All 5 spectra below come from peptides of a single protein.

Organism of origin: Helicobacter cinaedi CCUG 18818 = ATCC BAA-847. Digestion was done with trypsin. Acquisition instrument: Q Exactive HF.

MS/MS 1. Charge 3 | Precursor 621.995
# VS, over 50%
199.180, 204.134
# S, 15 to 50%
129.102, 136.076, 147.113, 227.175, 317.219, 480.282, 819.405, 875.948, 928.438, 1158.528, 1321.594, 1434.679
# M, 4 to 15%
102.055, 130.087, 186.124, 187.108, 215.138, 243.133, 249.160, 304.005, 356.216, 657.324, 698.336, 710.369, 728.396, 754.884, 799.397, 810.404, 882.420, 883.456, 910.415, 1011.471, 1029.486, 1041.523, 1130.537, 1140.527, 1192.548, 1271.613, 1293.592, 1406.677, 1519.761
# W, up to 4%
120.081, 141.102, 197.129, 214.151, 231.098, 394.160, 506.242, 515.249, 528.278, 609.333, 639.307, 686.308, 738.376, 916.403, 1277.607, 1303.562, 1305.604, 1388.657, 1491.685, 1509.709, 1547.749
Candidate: LLEIEREVGDTEYIGK
Probability correct: 99%
Assigned peaks: 102.055 imm(E); 129.102 y1-18; 130.087 y1-17; 136.076 imm(Y); 147.113 y1; 186.124 y2-18; 187.108 y2-17; 199.180 a2; 204.134 y2; 215.138 LE-28 internal; 227.175 b2; 231.098 TE internal; 243.133 LE internal; 317.219 y3; 356.216 b3; 394.160 TEY internal; 480.282 y4; 528.278 EIER internal; 698.336 y12(2+); 710.369 y6; 754.884 y13(2+); 810.404 y14-18(2+); 819.405 y14(2+); 875.948 y15(2+); 882.420 y8; 1519.761 a13; 1547.749 b13

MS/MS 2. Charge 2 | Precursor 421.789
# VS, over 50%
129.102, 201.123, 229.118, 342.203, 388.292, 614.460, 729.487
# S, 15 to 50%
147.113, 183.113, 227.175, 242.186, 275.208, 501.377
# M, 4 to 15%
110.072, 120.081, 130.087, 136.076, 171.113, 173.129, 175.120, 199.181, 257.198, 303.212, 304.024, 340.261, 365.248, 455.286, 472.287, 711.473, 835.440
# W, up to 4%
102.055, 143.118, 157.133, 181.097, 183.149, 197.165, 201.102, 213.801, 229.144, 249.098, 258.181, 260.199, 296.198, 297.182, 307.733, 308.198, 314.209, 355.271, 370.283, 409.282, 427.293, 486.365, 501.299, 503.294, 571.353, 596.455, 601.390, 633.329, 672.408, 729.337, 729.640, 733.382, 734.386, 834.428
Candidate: IDLILKK
Probability correct: 99%
Assigned peaks: 129.102 y1-18; 130.087 y1-17; 147.113 y1; 199.181 LI-28 internal; 201.123 a2; 227.175 LI internal; 229.118 b2; 242.186 LK internal; 257.198 y2-18; 258.181 y2-17; 275.208 y2; 307.733 y5(2+); 314.209 a3; 340.261 LIL internal; 342.203 b3; 355.271 ILK internal; 365.248 y6(2+); 370.283 y3-18; 388.292 y3; 427.293 a4; 455.286 b4; 501.377 y4; 614.460 y5; 711.473 y6-18; 729.487 y6

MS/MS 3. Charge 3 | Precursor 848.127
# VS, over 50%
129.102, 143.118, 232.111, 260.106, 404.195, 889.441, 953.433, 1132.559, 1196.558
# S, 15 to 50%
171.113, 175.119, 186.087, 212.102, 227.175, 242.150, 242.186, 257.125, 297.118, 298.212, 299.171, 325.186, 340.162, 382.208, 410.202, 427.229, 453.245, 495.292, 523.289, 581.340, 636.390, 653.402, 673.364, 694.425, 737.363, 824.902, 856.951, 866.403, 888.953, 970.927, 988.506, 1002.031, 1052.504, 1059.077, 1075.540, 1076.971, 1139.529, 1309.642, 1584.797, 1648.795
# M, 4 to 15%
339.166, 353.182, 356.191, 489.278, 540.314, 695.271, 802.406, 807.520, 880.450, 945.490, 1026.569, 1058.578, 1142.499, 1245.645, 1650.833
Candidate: GIANAILIKPNQIGSVSETM(+15.99)QSVR
Probability correct: 99%
Assigned peaks: 143.118 a2; 171.113 b2; 175.119 y1; 186.087 AN internal; 212.102 PN internal; 227.175 IL internal; 242.150 b3; 242.186 IK internal; 257.125 ANA internal; 298.212 AIL internal; 299.171 IAN internal; 339.166 b4-17; 340.162 PNQ internal; 356.191 b4; 410.202 b5-17; 427.229 b5; 453.245 PNQI internal; 489.278 y4; 523.289 b6-17; 540.314 b6; 653.402 b7; 673.364 y6-64; 737.363 y6; 802.406 y7-64; 824.902 y15(2+); 856.951 y16-64(2+); 866.403 y7; 888.953 y16(2+); 889.441 y8-64; 945.490 y17(2+); 953.433 y8; 988.506 y9-64; 1002.031 y18(2+); 1026.569 y19-64(2+); 1052.504 y9; 1058.578 y19(2+); 1059.077 y19(2+) 13C; 1075.540 y10-64; 1132.559 y11-64; 1139.529 y10; 1196.558 y11; 1245.645 y12-64; 1309.642 y12; 1584.797 y15-64; 1648.795 y15

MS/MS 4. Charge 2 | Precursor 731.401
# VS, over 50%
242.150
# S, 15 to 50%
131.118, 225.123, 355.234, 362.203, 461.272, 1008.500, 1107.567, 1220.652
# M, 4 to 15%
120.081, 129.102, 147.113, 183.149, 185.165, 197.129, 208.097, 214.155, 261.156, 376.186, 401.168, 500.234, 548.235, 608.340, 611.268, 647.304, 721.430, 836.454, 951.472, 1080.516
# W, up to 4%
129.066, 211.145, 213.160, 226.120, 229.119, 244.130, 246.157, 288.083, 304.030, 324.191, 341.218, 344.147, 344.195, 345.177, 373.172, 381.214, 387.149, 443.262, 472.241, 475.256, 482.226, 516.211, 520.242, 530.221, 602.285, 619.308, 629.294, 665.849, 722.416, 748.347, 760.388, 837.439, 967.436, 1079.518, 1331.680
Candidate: IQLVGDDLFVTNK
Probability correct: 99%
Assigned peaks: 120.081 imm(F); 129.102 y1-18; 147.113 y1; 185.165 LV-28 internal; 213.160 LV internal; 214.155 a2; 225.123 b2-17; 229.119 DL internal; 242.150 b2; 244.130 y2-17; 261.156 y2; 288.083 GDD internal; 341.218 QLV internal; 344.147 DDL internal; 344.195 y3-18; 345.177 y3-17; 355.234 b3; 362.203 y3; 376.186 DLF internal; 387.149 VGDD internal; 401.168 GDDL internal; 443.262 y4-18; 461.272 y4; 475.256 DLFV internal; 608.340 y5; 665.849 y12-18(2+); 721.430 y6; 836.454 y7; 837.439 b8-17; 951.472 y8; 1008.500 y9; 1107.567 y10; 1220.652 y11; 1331.680 y12-17

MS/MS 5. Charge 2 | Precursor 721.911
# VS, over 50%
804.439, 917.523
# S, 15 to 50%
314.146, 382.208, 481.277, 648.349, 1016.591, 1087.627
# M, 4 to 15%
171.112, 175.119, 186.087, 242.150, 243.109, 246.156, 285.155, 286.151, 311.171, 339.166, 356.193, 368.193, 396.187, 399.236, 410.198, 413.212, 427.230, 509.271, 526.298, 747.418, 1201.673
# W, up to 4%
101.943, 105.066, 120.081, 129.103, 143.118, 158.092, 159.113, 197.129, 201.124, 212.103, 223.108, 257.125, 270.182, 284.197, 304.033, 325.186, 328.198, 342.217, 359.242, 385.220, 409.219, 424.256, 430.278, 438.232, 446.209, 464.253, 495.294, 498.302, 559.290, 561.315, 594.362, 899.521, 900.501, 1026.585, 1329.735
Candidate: LGANAVLGVSMAIAR
Probability correct: 99%
Assigned peaks: 143.118 a2; 158.092 y1-17; 171.112 b2; 175.119 y1; 186.087 AN internal; 242.150 b3; 243.109 GAN internal; 246.156 y2; 257.125 ANA internal; 270.182 VLG internal; 284.197 AVL internal; 285.155 NAV internal; 314.146 GANA internal; 328.198 a4; 339.166 b4-17; 342.217 y3-17; 356.193 b4; 359.242 y3; 399.236 a5; 409.219 b5-18; 427.230 b5; 430.278 y4; 498.302 a6; 509.271 b6-17; 526.298 b6; 561.315 y5; 648.349 y6; 747.418 y7; 804.439 y8; 899.521 y9-18; 900.501 y9-17; 917.523 y9; 1016.591 y10; 1087.627 y11; 1201.673 y12; 1329.735 y14

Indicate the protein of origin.
Enolase (eno, A0AAI8MKV9).

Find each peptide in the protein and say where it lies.
IDLILKK (90-96), LGANAVLGVSMAIAR (106-120), IQLVGDDLFVTNK (308-320), GIANAILIKPNQIGSVSETMQSVR (330-353), LLEIEREVGDTEYIGK (405-420).

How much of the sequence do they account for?
They cover 18% of the protein, 75 of its 425 residues.